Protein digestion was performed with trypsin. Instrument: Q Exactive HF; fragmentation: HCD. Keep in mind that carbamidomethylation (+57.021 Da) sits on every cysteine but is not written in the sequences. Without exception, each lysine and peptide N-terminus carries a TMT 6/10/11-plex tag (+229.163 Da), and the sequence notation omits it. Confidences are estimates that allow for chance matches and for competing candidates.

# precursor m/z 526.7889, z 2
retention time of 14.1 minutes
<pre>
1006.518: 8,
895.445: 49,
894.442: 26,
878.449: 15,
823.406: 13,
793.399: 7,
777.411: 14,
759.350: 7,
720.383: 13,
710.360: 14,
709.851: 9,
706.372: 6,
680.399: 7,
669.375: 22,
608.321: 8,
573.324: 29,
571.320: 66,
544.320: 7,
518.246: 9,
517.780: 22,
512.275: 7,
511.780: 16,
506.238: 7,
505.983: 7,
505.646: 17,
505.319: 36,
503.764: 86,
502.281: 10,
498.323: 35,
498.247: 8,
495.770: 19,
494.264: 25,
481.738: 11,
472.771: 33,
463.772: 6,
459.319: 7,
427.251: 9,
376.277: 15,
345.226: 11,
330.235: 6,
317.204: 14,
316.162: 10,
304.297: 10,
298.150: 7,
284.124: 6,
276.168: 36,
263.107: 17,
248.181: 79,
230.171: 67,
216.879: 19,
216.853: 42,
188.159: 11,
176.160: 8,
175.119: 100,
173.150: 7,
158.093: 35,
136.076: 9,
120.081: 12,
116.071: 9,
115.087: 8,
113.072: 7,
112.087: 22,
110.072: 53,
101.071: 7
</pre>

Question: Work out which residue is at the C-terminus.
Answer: R, arginine.

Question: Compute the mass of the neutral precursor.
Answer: The m/z less the proton mass (1.00728), all multiplied by 2, is 1051.563 Da.

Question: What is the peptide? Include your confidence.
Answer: SQGAFGTR (99%)

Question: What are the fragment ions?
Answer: 101.071: immonium Q, 112.087: immonium R-NH3, 120.081: immonium F, 158.093: y1-NH3, 175.119: y1, 230.171: intact tag, 276.168: y2, 316.162: y3-NH3, 317.204: b1, 427.251: b2-H2O, 502.281: b3, 517.780: prec-H2O²⁺, 573.324: b4, 608.321: y6, 720.383: b5, 777.411: b6, 878.449: b7

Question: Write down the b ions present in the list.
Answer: b1, b3, b4, b5, b6 and b7.